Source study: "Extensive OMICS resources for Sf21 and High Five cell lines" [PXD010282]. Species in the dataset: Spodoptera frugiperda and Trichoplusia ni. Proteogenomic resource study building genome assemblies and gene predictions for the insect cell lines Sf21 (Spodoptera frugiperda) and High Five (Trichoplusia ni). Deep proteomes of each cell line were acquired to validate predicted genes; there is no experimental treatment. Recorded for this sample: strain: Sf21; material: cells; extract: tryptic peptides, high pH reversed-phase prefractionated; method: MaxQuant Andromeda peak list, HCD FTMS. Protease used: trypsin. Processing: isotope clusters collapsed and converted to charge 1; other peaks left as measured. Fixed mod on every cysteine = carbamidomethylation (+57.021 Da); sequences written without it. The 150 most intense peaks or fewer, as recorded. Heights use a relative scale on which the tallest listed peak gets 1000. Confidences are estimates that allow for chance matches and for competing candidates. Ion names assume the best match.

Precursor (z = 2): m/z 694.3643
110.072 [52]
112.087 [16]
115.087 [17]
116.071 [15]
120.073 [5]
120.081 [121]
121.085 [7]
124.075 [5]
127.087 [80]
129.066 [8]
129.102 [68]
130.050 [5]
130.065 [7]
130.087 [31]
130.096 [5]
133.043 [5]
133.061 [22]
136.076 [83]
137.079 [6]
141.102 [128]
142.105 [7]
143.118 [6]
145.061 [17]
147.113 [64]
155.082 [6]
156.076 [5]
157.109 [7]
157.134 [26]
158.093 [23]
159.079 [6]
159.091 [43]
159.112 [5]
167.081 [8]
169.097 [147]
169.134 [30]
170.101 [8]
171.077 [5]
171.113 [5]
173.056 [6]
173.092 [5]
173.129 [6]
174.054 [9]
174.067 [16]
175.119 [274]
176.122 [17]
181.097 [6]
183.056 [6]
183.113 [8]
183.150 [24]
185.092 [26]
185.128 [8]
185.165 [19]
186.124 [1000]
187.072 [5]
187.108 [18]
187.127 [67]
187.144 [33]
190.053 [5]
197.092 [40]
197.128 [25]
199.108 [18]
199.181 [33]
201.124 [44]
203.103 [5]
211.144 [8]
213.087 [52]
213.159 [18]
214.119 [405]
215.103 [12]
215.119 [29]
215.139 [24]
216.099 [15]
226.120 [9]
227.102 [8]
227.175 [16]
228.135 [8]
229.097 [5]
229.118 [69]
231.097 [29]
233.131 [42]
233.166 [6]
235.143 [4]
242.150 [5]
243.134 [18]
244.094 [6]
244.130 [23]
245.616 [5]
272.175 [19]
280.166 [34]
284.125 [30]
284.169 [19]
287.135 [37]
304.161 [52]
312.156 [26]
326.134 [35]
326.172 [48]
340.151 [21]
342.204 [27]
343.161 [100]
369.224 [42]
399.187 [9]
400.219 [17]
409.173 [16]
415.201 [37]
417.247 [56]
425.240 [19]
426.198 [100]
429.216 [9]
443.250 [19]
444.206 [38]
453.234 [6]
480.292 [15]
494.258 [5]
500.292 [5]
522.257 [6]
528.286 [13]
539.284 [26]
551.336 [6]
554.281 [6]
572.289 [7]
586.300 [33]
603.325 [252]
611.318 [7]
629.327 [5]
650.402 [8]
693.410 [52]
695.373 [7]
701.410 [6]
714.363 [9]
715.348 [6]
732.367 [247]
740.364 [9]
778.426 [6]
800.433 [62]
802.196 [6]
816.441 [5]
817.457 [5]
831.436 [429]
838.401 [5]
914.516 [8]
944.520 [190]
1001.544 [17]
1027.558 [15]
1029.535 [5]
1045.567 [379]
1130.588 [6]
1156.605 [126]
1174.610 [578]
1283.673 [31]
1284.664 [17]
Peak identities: 186.12 is a2; 1174.61 is y9; 831.44 is y6; 214.12 is b2; 1045.57 is y8; 175.12 is y1; 603.33 is y4; 732.37 is y5; 944.52 is y7; 1156.61 is y9-H2O; 426.20 is b4-H2O; 343.16 is b3; 229.12 is internal VE; 187.13 is a2 13C; 417.25 is y3; 213.09 is internal ET-H2O; 304.16 is y2; 201.12 is internal VE-CO; 159.09 is Imm-W; 197.09 is b2-NH3; 444.21 is b4; 287.14 is y2-NH3; 415.20 is internal VEW; 326.13 is b3-NH3; 586.30 is y4-NH3; 187.14 is internal TI-CO; 231.10 is internal ET; 215.12 is b2 13C; 342.20 is internal IVE; 539.28 is b5-H2O; 197.13 is internal TI-H2O; 215.14 is internal TI; 158.09 is y1-NH3; 443.25 is internal VETI; 185.17 is internal IV-CO; 213.16 is internal IV; 243.13 is internal IE; 400.22 is y3-NH3; 176.12 is y1 13C; 112.09 is Imm-R-NH3; 1027.56 is y8-H2O; 714.36 is y5-H2O; 429.22 is internal EWI; 157.11 is y1-H2O; 715.35 is y5-NH3; 203.10 is internal ET-CO
Sequences that fit:
* NVETIVEWIER 0.99
Modifications: none
Molecular formula: C62H98N16O20
Precursor mass error: -0.2 ppm
Intensity explained: 72%
Bonds covered: 9 of 10